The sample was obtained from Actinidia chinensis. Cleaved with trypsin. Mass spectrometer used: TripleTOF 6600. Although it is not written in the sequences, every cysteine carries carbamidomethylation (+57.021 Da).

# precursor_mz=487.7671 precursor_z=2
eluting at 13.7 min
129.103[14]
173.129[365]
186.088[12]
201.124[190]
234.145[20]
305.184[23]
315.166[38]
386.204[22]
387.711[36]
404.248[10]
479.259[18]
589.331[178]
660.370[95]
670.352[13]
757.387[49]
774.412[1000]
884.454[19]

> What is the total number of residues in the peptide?
A total of 10 residues.

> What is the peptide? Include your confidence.
* TVNAGQVASK - 0.99

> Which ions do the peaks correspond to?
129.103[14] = y1-18
173.129[365] = a2
186.088[12] = internal-NA
201.124[190] = b2
234.145[20] = y2
305.184[23] = y3
315.166[38] = b3
386.204[22] = b4
387.711[36] = y8^2+
404.248[10] = y4
479.259[18] = precursor-17^2+
589.331[178] = y6
660.370[95] = y7
670.352[13] = b7
757.387[49] = y8-17
774.412[1000] = y8
884.454[19] = none

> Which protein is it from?
Clathrin heavy chain like (CEY00_Acc27821, A0A2R6PLJ2), residues 251 to 260.

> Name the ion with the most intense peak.
Ion y8 is the peak at m/z 774.412: the last 8 residues (NAGQVASK), charge 1+.